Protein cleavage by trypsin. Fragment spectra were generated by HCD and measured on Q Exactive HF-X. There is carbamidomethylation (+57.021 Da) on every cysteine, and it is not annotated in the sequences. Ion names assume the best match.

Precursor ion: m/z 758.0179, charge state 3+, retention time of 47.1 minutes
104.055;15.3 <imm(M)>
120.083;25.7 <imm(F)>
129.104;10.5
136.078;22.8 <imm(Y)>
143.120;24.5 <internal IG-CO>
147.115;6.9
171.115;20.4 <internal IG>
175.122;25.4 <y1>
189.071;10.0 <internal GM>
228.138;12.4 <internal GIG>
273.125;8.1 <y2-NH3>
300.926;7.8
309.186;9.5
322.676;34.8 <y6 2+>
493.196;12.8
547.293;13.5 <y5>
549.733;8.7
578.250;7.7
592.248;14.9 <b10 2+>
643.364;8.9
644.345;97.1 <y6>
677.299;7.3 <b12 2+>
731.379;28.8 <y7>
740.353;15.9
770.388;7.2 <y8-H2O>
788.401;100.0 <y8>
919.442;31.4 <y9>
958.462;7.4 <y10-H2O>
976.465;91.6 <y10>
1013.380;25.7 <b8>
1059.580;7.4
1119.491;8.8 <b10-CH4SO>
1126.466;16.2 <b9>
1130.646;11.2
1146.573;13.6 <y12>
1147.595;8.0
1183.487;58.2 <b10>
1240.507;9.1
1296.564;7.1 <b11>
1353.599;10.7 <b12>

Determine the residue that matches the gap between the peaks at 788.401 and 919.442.
A difference of 131.041 is observed; it matches methionine (M), residue mass 131.040.

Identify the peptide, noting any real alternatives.
* YEM[Oxidation]SHSDFIGIGMGSPGTVDR (confident)

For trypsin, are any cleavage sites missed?
None present.

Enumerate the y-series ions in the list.
y1, y5, y6, y7, y8, y9, y10 and y12.